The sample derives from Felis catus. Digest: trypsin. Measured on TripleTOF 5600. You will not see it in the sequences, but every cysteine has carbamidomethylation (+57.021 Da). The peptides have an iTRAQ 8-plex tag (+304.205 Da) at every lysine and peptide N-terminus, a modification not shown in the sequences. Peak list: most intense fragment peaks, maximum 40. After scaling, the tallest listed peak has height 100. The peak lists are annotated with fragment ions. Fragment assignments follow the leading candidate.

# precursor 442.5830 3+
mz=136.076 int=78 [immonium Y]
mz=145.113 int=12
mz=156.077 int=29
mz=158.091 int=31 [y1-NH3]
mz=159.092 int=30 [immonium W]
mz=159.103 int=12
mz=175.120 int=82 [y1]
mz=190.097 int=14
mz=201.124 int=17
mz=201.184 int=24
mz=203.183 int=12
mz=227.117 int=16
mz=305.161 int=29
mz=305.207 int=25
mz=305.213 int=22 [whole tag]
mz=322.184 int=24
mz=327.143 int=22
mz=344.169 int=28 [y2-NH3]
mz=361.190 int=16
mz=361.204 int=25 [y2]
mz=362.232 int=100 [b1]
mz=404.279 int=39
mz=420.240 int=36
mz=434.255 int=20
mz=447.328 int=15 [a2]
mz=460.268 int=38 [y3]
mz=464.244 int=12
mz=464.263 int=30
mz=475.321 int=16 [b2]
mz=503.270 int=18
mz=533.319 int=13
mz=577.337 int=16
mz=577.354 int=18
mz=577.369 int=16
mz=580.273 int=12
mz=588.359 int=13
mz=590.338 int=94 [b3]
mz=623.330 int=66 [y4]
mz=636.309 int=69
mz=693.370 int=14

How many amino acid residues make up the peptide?
Number of residues: 8.

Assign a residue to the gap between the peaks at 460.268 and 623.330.
Observed 163.062, residue mass 163.063, matched to tyrosine (Y).

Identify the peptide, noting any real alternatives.
1. GLDIYVWR (99%)

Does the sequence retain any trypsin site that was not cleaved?
No.

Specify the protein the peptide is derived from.
FLII actin remodeling protein (FLII, A0ABI8AFV7), residues 628 to 635.

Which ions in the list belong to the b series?
b1, b2 and b3.

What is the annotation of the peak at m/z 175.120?
m/z 175.120 represents y1, namely the last residue (R), charge 1+.